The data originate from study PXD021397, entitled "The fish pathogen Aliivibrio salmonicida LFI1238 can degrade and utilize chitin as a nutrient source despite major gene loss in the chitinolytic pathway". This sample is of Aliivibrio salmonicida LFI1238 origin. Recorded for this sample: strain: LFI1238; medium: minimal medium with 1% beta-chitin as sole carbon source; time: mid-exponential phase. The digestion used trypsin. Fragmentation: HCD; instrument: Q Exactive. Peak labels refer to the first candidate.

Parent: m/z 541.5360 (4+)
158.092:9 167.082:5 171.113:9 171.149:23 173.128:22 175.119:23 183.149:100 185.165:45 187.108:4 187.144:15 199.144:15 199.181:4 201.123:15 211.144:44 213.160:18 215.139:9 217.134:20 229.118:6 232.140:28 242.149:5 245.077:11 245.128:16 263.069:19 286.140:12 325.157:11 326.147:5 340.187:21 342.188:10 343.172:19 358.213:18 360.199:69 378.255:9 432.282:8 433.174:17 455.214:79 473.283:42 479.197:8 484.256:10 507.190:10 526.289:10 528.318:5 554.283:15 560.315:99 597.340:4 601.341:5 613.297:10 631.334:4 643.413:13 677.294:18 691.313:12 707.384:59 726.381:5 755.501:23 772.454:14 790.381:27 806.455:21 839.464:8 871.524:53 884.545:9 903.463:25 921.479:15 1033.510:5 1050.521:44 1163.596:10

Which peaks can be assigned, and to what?
| m/z | ion |
|---|---|
| 158.092 | y1-NH3 |
| 171.113 | b2 |
| 173.128 | SI-CO internal |
| 175.119 | y1 |
| 183.149 | LP-CO internal |
| 201.123 | SI internal |
| 211.144 | LP internal |
| 217.134 | PF-CO internal |
| 232.140 | y2 |
| 242.149 | IQ internal |
| 245.077 | ED internal |
| 245.128 | PF internal |
| 263.069 | DM[Oxidation] internal |
| 286.140 | b3 |
| 340.187 | PIE internal |
| 342.188 | y3-H2O |
| 343.172 | y3-NH3 |
| 358.213 | PFL internal |
| 360.199 | y3 |
| 433.174 | b4 |
| 455.214 | PIED internal |
| 473.283 | y4 |
| 507.190 | DM[Oxidation]PF internal |
| 554.283 | PIEDV internal |
| 560.315 | y5 |
| 613.297 | b6-CH4SO |
| 677.294 | b6 |
| 707.384 | y6 |
| 726.381 | b7-CH4SO |
| 790.381 | b7 |
| 806.455 | y7 |
| 839.464 | b8-CH4SO |
| 903.463 | b8 |
| 921.479 | y8 |
| 1050.521 | y9 |
| 1163.596 | y10 |

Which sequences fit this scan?
AVDM[Oxidation]PFLLPIEDVFSIQGR
Reliability: high, 99%
Alternatives: nothing close

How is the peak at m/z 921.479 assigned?
What appears at m/z 921.479 is y8, namely the last 8 residues (DVFSIQGR), charge 1+.